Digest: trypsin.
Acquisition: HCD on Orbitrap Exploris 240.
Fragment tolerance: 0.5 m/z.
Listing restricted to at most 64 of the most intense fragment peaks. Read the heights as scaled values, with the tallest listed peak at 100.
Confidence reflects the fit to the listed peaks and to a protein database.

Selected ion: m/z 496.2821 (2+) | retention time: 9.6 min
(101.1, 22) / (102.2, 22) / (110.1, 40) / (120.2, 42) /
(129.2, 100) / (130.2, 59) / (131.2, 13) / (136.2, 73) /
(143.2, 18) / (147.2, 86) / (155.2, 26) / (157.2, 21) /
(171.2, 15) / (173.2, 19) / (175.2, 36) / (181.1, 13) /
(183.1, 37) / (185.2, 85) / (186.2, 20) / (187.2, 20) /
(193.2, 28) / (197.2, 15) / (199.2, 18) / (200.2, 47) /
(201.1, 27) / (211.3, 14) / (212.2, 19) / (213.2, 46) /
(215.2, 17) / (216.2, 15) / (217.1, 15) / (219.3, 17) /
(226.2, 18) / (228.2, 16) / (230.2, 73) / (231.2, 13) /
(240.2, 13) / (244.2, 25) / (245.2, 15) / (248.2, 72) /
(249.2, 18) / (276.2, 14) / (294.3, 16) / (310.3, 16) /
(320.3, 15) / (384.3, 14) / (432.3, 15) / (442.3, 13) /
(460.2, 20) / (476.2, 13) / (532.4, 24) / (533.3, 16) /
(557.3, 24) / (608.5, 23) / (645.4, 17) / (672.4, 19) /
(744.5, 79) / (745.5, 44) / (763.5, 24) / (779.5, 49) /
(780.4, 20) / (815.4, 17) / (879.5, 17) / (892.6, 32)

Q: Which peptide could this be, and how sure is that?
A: VLYRPDTK (0.98)

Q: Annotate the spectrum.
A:
y1	147.2
y2	248.2
y4	460.2
y6	779.5
y7	892.6
b2	213.2
b4	532.4
b6	744.5
y1-H2O	129.2
y4-H2O	442.3
a2	185.2
immonium Y	136.2
b6 13C	745.5
y6 13C	780.4

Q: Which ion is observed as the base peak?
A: It is y1-H2O at m/z 129.2: the last residue (K), charge 1+ after loss of water.

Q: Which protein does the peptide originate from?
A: Hexamerin 70c (Hex70c, A0A8U1C2Y4), residues 148 to 155.